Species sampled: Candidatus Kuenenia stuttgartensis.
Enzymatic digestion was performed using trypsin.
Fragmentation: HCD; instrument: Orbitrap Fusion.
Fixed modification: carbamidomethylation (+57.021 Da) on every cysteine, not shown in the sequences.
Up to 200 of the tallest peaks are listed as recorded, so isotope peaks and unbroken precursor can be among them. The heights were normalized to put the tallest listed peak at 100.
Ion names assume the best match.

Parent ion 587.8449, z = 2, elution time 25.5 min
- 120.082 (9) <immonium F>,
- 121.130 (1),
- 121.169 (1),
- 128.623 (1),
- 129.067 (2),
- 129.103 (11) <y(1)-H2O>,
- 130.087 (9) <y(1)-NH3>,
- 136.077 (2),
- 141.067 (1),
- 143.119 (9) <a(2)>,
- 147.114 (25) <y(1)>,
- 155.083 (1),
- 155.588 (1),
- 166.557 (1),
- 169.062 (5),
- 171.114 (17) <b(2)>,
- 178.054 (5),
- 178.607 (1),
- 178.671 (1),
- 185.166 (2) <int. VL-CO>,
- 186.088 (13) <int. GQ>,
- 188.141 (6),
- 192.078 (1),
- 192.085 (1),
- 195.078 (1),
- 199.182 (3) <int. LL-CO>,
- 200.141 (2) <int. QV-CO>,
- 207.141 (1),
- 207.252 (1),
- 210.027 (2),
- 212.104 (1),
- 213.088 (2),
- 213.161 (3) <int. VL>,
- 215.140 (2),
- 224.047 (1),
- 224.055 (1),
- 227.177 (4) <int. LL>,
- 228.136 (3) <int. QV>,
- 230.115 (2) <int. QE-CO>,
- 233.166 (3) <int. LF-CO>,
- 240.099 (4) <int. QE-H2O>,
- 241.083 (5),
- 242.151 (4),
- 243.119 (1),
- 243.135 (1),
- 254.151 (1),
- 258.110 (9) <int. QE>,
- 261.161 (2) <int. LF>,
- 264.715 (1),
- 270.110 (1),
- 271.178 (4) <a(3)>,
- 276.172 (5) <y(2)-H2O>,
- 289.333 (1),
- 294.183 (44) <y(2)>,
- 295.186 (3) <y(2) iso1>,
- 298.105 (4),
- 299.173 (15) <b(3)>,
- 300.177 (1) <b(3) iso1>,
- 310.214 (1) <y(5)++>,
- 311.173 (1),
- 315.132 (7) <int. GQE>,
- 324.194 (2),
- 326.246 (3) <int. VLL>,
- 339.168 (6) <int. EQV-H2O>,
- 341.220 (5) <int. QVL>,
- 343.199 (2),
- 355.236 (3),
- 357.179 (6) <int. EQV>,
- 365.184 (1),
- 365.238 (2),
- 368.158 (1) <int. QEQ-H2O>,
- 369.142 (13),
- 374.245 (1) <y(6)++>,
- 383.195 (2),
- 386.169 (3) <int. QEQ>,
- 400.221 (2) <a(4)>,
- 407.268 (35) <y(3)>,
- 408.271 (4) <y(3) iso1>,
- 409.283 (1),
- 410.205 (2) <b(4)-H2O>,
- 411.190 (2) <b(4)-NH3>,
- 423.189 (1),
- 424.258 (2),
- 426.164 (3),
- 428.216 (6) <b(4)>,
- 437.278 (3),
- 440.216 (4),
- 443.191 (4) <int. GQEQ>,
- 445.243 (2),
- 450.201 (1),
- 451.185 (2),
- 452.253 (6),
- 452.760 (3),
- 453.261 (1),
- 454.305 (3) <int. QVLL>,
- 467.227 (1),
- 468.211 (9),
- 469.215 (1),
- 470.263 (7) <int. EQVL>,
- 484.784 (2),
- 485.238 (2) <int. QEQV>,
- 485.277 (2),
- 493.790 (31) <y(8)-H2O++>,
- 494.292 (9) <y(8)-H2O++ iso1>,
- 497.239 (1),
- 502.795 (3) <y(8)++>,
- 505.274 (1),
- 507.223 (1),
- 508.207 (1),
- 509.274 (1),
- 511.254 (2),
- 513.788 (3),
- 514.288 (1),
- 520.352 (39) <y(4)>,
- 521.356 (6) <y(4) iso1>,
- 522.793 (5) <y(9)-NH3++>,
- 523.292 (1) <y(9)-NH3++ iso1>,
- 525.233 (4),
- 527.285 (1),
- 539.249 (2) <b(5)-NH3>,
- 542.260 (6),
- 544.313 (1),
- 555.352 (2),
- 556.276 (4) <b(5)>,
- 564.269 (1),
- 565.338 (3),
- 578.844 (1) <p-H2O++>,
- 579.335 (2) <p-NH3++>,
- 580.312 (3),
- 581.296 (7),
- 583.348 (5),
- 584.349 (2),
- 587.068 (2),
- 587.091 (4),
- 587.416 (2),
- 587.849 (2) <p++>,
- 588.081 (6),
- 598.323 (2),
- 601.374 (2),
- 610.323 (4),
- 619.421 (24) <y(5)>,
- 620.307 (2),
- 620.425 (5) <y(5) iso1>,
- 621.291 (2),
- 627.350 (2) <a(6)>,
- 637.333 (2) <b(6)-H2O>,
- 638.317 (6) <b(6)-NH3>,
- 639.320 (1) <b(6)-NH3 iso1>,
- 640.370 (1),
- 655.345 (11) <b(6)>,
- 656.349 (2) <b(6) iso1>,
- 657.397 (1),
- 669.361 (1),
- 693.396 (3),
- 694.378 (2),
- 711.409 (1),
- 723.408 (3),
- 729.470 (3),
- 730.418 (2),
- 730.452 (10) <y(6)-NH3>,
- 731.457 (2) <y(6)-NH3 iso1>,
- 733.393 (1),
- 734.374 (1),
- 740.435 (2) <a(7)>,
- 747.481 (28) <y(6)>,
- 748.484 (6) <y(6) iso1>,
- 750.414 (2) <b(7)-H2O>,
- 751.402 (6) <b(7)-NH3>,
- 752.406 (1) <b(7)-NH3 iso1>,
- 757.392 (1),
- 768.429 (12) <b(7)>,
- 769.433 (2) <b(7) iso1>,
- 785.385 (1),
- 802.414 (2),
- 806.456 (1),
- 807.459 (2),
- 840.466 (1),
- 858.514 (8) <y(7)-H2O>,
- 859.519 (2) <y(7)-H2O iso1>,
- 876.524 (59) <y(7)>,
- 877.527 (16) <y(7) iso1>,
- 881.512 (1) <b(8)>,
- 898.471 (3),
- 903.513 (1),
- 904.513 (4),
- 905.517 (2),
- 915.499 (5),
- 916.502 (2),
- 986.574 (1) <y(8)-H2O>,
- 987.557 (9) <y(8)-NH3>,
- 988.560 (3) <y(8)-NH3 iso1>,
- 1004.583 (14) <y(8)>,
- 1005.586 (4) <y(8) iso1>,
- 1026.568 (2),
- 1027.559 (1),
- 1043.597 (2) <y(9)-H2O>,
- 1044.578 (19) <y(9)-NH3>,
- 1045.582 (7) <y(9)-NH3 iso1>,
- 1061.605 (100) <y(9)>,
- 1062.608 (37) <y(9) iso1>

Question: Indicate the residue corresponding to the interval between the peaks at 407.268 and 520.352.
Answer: A difference of 113.084 is observed; it matches leucine or isoleucine (L/I), residue mass 113.084.

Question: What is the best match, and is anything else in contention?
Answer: IGQEQVLLFK (almost certain)